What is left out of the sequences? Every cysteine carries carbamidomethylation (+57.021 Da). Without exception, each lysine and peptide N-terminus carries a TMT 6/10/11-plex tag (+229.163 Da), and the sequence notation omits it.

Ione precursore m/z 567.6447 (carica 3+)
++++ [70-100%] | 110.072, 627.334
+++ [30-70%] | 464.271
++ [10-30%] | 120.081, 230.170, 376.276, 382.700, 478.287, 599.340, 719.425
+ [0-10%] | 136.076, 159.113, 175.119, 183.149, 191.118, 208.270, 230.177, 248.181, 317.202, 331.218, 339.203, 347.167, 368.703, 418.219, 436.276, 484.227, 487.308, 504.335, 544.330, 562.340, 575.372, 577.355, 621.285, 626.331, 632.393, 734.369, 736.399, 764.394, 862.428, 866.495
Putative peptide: SFYHAFSGAQK
Conf.: 99%
Alternative assignments: nothing close
Modifications: only the fixed ones
Elemental formula: C74[13C]8H119N17[15N]2O20
Calculated monoisotopic mass: 1699.9088 Da
Matched intensity: 78%
Bond coverage: 10 of 10
Neutral mass: 1699.912 Da
Peak identities: 376.276: y(1) +K, 504.335: y(2) +Q, 575.372: y(3) +A, 632.393: y(4) +G, 719.425: y(5) +S, 866.495: y(6) +F, 317.202: b(1) +S, 464.271: b(2) +F, 627.334: b(3) +Y, 764.394: b(4) +H, 382.700: b(4)²⁺, 418.219: b(5)²⁺ +A, 487.308: y(2)-NH3, 436.276: a(2), 599.340: a(3), 736.399: a(4), 110.072: imm(H), 120.081: imm(F), 136.076: imm(Y), 230.170: cleaved tag

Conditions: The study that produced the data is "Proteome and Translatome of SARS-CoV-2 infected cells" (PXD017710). Derived from Homo sapiens. Sample details: run type: fraction series; material: cells; fraction: 8. Protease: trypsin. MS2 spectra: HCD, acquired on Q Exactive HF.